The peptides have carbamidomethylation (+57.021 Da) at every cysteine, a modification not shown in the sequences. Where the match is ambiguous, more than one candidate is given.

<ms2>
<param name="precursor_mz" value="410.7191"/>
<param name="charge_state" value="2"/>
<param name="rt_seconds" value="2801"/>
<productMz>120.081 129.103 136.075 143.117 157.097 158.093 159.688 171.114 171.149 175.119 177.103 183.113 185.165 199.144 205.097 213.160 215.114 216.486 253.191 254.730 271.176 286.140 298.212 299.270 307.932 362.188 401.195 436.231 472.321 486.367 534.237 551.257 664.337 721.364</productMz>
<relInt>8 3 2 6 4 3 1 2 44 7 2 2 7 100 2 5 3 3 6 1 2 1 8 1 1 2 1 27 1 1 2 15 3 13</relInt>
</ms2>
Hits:
- VVNGEFR (less likely)
- VGNDFIR (less likely)
More than one sequence is compatible with the scan.
Peak identities for the first candidate:
immonium F 120.08
y1-NH3 158.09
a2 171.15
y1 175.12
b2 199.14
y6 721.36

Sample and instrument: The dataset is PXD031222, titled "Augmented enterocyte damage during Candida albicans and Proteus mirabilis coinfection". Species listed for the study: Candida albicans and Proteus mirabilis HI4320. Sample details: strain: HI4320; medium: KBM cell culture medium; treatment: none (unconditioned medium); time: 5 h. Proteolysis was carried out with trypsin. Instrument = Q Exactive HF.